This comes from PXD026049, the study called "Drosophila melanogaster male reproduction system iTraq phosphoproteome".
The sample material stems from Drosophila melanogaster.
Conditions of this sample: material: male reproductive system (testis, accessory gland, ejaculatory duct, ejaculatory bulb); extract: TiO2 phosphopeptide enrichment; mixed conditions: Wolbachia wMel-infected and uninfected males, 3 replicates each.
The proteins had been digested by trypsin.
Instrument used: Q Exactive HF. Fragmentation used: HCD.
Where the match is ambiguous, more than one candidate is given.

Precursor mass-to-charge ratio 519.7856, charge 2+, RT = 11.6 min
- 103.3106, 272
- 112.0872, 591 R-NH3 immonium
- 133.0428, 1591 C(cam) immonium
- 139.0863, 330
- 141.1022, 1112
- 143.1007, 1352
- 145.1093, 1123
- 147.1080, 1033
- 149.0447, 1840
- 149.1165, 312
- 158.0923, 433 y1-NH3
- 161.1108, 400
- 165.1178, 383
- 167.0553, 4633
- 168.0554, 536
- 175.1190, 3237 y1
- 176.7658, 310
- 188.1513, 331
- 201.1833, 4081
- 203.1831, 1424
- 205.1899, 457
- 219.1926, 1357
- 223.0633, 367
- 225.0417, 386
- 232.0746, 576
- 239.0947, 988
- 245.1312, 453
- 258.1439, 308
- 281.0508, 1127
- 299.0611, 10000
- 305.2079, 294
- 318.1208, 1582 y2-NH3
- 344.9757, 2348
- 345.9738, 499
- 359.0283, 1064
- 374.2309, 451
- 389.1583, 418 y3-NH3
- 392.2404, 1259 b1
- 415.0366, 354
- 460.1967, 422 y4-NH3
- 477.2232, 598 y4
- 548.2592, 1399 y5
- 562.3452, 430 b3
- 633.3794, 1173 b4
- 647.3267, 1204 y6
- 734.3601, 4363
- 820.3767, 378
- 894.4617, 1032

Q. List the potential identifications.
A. [iTRAQ8plex]-SVAAAC[Carbamidomethyl]R
Est. probability: 99%

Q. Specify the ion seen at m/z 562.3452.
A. The annotation at m/z 562.3452 is b3, which stands for the first 3 residues (SVA), charge 1+.